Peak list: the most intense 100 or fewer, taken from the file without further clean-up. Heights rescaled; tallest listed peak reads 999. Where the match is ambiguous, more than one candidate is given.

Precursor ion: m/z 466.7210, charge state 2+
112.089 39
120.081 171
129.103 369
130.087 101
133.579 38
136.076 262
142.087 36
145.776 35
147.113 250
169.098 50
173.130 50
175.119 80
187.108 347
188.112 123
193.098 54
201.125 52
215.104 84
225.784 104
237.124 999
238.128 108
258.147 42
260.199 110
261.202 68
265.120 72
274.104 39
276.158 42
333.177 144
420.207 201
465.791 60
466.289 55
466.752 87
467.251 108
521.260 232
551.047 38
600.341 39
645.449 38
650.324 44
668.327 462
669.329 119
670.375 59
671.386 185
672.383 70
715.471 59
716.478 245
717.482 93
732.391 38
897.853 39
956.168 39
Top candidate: TYFTSGEK 99%
Mods: none | Elemental formula: C42H61N9O15 | Theoretical neutral mass: 931.4287 Da | Matched intensity: 59% | Bonds covered: 6 of 7 | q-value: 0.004 | Precursor neutral mass: 931.427 Da | Order not shown by the fragments: T1-Y2
Peak identities:
120.08 imm(F)
129.10 y1-H2O
130.09 y1-NH3
136.08 imm(Y)
147.11 y1
237.12 a2
238.13 a2 isotope
258.15 y2-H2O
265.12 b2
274.10 int. SGE
276.16 y2
333.18 y3
420.21 y4
521.26 y5
650.32 y6-H2O
668.33 y6
669.33 y6 isotope

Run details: Proteins were subjected to digestion with trypsin. The fragmentation method was HCD.